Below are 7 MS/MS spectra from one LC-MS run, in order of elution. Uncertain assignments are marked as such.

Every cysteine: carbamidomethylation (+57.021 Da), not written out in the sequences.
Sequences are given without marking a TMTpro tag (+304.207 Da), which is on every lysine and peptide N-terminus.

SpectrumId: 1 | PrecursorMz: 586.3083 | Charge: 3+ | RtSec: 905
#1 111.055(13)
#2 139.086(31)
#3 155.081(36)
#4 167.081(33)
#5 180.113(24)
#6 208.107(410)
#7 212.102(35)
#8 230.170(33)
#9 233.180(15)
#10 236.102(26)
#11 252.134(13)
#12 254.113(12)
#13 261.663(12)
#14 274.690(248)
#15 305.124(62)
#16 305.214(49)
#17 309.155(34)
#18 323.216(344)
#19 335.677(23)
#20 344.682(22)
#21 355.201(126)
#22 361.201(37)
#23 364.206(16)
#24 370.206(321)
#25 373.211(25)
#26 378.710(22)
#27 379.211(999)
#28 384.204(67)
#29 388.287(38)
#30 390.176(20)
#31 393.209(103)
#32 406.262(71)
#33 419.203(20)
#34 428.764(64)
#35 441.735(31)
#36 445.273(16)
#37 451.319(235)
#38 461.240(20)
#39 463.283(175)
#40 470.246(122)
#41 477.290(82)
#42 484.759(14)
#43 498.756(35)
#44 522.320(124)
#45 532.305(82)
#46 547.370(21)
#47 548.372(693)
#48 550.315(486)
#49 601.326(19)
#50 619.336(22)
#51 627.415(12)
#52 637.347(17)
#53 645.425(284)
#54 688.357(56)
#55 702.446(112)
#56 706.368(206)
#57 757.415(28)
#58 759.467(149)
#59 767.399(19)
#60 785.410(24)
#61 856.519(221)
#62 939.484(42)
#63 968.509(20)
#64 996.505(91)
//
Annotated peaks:
y1 +K: 451.319
y2 +P: 548.372
y2++: 274.690
y3 +P: 645.425
y3++: 323.216
y4 +G: 702.446
y5 +G: 759.467
y6 +P: 856.519
y6++: 428.764
y7++ +P: 477.290
b1 +T: 406.262
b2 +G: 463.283
b3 +S: 550.315
b4 +S: 637.347
y3-H2O: 627.415
b2-H2O: 445.273
b3-H2O: 532.305
b4-H2O: 619.336
b5-H3PO4: 706.368
a3: 522.320
internal-PG: 155.081
internal-PGG: 212.102
internal-PPG: 252.134
internal-PPGG: 309.155
cleaved tag: 305.214
Putative peptide: TGSSS[Phospho]PPGGPPK
Reliability: almost certain

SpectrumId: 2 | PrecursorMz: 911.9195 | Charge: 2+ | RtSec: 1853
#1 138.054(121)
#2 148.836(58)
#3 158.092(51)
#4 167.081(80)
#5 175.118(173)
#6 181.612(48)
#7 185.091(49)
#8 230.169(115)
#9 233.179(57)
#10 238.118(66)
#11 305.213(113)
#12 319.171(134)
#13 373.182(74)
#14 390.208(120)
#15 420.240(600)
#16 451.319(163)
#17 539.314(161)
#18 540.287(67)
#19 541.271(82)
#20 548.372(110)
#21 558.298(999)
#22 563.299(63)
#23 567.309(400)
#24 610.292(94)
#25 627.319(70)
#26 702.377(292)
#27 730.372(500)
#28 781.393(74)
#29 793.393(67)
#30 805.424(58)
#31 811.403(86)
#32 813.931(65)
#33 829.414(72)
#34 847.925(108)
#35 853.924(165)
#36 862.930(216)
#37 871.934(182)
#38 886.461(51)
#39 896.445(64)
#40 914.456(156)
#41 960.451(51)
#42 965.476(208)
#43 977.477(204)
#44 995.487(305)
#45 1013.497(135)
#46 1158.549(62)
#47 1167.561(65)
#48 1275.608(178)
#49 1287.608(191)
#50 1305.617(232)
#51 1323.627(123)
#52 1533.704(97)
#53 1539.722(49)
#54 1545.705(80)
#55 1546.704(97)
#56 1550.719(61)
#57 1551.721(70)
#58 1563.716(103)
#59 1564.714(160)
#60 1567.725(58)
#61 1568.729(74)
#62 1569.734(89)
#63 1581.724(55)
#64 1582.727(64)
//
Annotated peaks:
y1 +R: 175.118
y3 +GS: 319.171
y4 +A: 390.208
y6 +PA: 558.298
b1 +D: 420.240
b2 +F: 567.309
b3 +Y: 730.372
b5 +PS: 914.456
y1-NH3: 158.092
y4-NH3: 373.182
y6-H2O: 540.287
y6-NH3: 541.271
y7-H3PO4: 627.319
y9-H3PO4: 811.403
y11-H3PO4: 995.487
y12-H3PO4: 1158.549
y13-H3PO4: 1305.617
b5-H2O: 896.445
b8-H3PO4: 1167.561
a2: 539.314
a3: 702.377
a5: 886.461
prec-H3PO4++: 862.930
internal-PS-H2O: 167.081
internal-PS: 185.091
cleaved tag: 305.213
Putative peptide: DFYPSPSS[Phospho]PAAGSR
Reliability: highly likely

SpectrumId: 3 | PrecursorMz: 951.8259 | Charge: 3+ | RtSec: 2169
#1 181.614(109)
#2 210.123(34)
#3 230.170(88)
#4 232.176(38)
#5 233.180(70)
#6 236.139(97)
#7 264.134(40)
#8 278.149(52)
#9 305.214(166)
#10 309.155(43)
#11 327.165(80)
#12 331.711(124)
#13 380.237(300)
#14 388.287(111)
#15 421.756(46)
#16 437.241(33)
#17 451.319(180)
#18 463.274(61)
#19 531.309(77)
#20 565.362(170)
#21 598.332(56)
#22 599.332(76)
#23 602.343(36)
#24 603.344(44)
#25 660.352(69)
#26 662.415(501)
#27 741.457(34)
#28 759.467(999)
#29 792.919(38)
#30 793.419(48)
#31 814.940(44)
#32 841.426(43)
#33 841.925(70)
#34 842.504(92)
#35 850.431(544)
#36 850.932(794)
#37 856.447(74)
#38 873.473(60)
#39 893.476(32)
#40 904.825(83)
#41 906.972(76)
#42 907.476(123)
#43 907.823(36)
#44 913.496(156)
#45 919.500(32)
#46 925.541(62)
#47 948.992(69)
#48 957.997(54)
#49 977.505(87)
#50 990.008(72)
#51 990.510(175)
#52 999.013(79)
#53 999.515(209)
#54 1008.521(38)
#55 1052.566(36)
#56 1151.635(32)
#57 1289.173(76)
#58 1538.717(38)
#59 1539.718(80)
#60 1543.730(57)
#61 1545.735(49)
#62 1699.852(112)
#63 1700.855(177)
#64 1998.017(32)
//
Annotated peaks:
y1 +K: 451.319
y2 +N: 565.362
y3 +P: 662.415
y3++: 331.711
y4 +P: 759.467
y4++: 380.237
b2 +PE: 531.309
b3 +E: 660.352
b5 +GR: 873.473
b5++: 437.241
b13++: 792.919
b14 +D: 1699.852
b14++: 850.431
b15++ +I: 906.972
y4-H2O: 741.457
y5-H3PO4: 842.504
y5-H3PO4++: 421.756
b5-NH3: 856.447
b7-NH3: 1052.566
b8-NH3: 1151.635
b14-H2O++: 841.426
b14-NH3++: 841.925
b16-NH3++: 948.992
b17-H3PO4++: 999.013
internal-PPN: 309.155
cleaved tag: 305.214
b13++ iso1: 793.419
b14++ iso1: 850.932
b15++ iso1: 907.476
b14 iso1: 1700.855
Putative peptide: PEEGRPVVSGTGNDITT[Phospho]PPNK
Reliability: almost certain

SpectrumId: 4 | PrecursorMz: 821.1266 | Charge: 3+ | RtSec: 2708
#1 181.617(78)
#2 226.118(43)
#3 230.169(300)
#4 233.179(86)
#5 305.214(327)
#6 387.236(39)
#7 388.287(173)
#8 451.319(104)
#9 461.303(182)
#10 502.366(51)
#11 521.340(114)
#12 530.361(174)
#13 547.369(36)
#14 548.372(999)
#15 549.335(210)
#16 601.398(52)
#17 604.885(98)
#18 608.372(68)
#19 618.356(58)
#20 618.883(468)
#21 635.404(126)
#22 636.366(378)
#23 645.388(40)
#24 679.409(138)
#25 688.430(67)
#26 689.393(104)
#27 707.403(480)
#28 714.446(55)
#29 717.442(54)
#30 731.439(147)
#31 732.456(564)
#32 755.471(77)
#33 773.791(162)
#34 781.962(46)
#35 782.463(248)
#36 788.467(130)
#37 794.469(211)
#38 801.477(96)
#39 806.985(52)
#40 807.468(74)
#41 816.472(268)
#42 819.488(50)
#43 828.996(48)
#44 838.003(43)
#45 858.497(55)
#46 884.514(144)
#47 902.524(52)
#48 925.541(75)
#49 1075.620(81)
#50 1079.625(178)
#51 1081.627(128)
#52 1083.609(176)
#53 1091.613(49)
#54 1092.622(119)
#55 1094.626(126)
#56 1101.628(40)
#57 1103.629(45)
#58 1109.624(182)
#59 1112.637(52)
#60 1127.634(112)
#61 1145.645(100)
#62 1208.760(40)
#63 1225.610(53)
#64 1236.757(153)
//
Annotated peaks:
y1 +K: 451.319
y2 +P: 548.372
y3 +S: 635.404
y4 +P: 732.456
y8: 1225.610
b2 +PF: 549.335
b3 +S: 636.366
b4 +A: 707.403
b6 +PK: 1236.757
b6++: 618.883
b8++ +PQ: 731.439
b9++ +T: 781.962
y2-H2O: 530.361
y4-H2O: 714.446
y5-H3PO4: 801.477
y6-H3PO4: 902.524
y8-H3PO4: 1127.634
y10-H3PO4++: 828.996
b3-H2O: 618.356
b4-H2O: 689.393
b10-H3PO4++: 816.472
a2: 521.340
a3: 608.372
a4: 679.409
a6: 1208.760
prec-H3PO4+++: 788.467
internal-PQ: 226.118
internal-APK: 601.398
internal-SAPK: 688.430
internal-PKPQ: 755.471
cleaved tag: 305.214
Putative peptide: PFSAPKPQTS[Phospho]PSPK
Reliability: highly likely
Other possibilities: PFSAPKPQT[Phospho]SPSPK (less likely)

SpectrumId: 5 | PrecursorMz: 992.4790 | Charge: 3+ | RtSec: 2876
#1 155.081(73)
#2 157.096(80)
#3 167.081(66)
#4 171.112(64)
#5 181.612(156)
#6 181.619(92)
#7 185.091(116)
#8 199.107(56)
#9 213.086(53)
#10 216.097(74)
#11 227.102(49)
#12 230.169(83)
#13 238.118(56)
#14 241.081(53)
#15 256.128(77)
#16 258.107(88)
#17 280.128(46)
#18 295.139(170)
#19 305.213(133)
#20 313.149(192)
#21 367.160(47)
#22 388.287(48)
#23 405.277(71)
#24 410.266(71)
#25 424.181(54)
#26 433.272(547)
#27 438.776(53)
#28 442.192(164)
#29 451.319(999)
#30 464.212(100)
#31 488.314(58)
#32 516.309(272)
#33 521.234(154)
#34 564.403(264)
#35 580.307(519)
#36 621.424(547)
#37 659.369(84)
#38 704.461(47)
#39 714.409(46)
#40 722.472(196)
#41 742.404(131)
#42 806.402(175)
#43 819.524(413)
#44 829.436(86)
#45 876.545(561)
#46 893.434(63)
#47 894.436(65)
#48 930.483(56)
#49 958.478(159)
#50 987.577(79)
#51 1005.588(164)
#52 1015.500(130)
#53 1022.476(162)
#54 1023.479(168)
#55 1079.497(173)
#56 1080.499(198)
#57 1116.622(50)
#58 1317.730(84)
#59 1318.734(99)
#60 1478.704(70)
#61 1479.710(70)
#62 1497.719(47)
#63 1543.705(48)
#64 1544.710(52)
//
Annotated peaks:
y1 +K: 451.319
y2 +L: 564.403
y3 +G: 621.424
y4 +T: 722.472
y5 +P: 819.524
y5++: 410.266
y6 +G: 876.545
y6++: 438.776
y7 +E: 1005.588
y10 +PSQ: 1317.730
y10++: 659.369
b1 +Q: 433.272
b2 +M[Oxidation]: 580.307
b4 +PE: 806.402
b5 +S: 893.434
b6 +E: 1022.476
b7 +G: 1079.497
y4-H2O: 704.461
y7-H2O: 987.577
y8-NH3: 1116.622
b2-CH4SO: 516.309
b4-CH4SO: 742.404
b5-CH4SO: 829.436
b6-CH4SO: 958.478
b7-CH4SO: 1015.500
a1: 405.277
internal-GP: 155.081
internal-PS-CO: 157.096
internal-PS-H2O: 167.081
internal-GL: 171.112
internal-PS: 185.091
internal-PT: 199.107
internal-DP: 213.086
internal-SQ: 216.097
internal-PE: 227.102
internal-GPT-H2O: 238.118
internal-GPT: 256.128
internal-QE: 258.107
internal-PSQ-H2O: 295.139
internal-PSQ: 313.149
internal-PSQE: 442.192
cleaved tag: 305.213
b5 iso1: 894.436
b6 iso1: 1023.479
b7 iso1: 1080.499
y10 iso1: 1318.734
Putative peptide: QM[Oxidation]PESEGPS[Phospho]SLDPSQEGPTGLK
Reliability: about even
Other possibilities: QM[Oxidation]PESEGPSS[Phospho]LDPSQEGPTGLK (about even)

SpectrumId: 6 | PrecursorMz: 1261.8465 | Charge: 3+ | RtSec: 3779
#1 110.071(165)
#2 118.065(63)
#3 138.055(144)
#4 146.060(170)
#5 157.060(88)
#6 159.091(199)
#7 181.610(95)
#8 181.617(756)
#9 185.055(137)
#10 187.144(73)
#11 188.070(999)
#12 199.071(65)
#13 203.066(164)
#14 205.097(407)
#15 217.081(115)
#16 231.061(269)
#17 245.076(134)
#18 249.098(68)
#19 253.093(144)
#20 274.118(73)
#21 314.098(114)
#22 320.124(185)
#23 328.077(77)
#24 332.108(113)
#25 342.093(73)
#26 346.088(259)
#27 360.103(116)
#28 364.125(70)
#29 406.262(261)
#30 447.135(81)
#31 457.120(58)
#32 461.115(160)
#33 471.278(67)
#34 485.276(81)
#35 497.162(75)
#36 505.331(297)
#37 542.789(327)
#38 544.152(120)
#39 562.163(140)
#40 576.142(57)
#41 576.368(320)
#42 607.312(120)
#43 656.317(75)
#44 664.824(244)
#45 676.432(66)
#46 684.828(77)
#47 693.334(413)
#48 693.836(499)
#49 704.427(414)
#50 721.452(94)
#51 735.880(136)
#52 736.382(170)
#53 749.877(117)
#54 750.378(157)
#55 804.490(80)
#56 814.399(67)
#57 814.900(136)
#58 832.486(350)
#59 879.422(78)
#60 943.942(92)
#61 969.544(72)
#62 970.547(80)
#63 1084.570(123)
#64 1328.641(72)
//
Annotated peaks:
y1 +W: 205.097
y2 +D: 320.124
b1 +T: 406.262
b2 +V: 505.331
b3 +A: 576.368
b4 +Q: 704.427
b5 +Q: 832.486
b6 +H: 969.544
b6++: 485.276
b7 +D: 1084.570
b7++: 542.789
b8++ +E: 607.312
b9 +D: 1328.641
b9++: 664.824
b10++ +G: 693.334
b11++ +I: 749.877
b12++ +E: 814.399
b9-NH3++: 656.317
b10-NH3++: 684.828
a4: 676.432
a5: 804.490
internal-DDT-H2O: 314.098
internal-DDT: 332.108
internal-DED-H2O: 342.093
internal-DDD: 346.088
internal-DED: 360.103
internal-DDDT: 447.135
internal-DDDD: 461.115
internal-HDED: 497.162
Imm-H: 110.071
Imm-W: 159.091
b10++ iso1: 693.836
b11++ iso1: 750.378
b6 iso1: 970.547
Putative peptide: TVAQQHDEDGIEEEDDDDDEIDDDDTISDW
Reliability: highly likely

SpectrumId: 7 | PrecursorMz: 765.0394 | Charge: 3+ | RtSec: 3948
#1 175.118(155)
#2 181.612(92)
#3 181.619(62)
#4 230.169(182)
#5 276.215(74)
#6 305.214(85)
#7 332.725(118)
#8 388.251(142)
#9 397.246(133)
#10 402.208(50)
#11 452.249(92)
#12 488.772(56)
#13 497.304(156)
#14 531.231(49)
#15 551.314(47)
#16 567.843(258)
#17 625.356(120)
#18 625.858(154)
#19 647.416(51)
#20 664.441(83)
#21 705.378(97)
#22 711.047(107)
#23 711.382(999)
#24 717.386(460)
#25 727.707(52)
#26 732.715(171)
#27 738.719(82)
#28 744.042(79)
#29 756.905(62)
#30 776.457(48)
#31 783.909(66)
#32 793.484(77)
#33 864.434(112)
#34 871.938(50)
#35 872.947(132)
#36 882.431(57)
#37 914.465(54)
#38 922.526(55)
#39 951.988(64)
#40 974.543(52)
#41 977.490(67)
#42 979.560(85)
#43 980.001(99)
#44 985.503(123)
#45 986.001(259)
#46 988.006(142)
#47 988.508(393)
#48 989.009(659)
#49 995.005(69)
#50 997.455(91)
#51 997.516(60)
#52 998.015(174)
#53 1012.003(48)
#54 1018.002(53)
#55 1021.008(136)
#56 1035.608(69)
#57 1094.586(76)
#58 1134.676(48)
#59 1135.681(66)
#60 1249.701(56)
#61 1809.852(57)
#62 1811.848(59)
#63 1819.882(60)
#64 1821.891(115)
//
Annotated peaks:
y1 +R: 175.118
y3 +GK: 664.441
y3++: 332.725
y4 +E: 793.484
y4++: 397.246
y5 +E: 922.526
y6 +L: 1035.608
y7 +V: 1134.676
y7++: 567.843
y8 +D: 1249.701
y8++: 625.356
b1 +M[Oxidation]: 452.249
y3-NH3: 647.416
y4-NH3: 776.457
b2-CH4SO: 551.314
cleaved tag: 305.214
y8++ iso1: 625.858
y7 iso1: 1135.681
Putative peptide: M[Oxidation]YS[Phospho]FDDVLEEGKR
Reliability: highly likely
Other possibilities: M[Oxidation]Y[Phospho]SFDDVLEEGKR (less likely)

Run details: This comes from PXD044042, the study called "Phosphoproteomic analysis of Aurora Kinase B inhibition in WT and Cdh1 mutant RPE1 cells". Sample: Homo sapiens. Experimental condition: strain: RPE1; material: cells; tmt mix: wild type and Cdh1 mutant, barasertib and untreated. Digestion enzyme: trypsin. Which instrument and fragmentation? Orbitrap Eclipse and HCD.